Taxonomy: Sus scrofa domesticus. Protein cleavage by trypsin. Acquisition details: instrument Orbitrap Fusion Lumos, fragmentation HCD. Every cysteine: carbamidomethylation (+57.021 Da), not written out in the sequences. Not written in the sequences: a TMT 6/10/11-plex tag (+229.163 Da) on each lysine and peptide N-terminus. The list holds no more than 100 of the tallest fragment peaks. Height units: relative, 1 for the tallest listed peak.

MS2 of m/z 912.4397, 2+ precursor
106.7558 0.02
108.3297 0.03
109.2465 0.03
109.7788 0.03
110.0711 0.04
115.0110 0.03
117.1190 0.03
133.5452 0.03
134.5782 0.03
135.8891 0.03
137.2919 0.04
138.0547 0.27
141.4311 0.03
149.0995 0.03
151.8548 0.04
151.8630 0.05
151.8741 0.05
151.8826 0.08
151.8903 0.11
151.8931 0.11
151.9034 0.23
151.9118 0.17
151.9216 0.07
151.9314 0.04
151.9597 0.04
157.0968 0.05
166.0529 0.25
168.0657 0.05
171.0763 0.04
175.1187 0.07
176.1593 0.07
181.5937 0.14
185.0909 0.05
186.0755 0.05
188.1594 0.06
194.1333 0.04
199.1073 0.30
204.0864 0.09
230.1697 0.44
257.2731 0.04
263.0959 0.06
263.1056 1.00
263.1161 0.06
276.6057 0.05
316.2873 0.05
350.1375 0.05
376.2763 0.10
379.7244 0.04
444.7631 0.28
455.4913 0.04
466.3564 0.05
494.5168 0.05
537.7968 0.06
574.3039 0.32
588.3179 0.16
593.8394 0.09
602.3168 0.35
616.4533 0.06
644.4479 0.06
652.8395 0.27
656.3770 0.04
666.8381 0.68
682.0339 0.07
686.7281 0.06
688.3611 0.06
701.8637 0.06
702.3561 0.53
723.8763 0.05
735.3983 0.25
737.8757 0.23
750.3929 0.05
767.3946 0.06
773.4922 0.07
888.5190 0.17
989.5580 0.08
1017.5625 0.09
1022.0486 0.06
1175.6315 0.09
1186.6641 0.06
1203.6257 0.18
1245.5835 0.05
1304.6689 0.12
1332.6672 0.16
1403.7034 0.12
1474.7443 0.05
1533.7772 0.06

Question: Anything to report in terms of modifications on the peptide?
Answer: Yes, it has oxidation on M13.

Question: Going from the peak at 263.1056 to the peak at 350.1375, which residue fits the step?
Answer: The residue matching the gap of 87.0319 is serine (S), residue mass 87.0320.

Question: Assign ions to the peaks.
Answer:
ion	m/z
y1 +M(+15.99)	166.0529
y2 +P	263.1056
y3 +S	350.1375
b2 +GK	644.4479
b3 +E	773.4922
b4 +D	888.5190
b5 +E	1017.5625
b6^2 +G	537.7968
b7 +E	1203.6257
b7^2	602.3168
b8 +E	1332.6672
b8^2	666.8381
b9 +A	1403.7034
b9^2	702.3561
b10 +A	1474.7443
b10^2	737.8757
y2-64	199.1073
a2	616.4533
a7	1175.6315
a8	1304.6689
int SP-28	157.0968
int SP	185.0909
cleaved tag	230.1697

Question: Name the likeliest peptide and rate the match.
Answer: GKEDEGEEAASPM(+15.99) [probable]; else GKEDEGEEAASP(+15.99)M [unlikely]
Positional isomers that this scan does not fully resolve.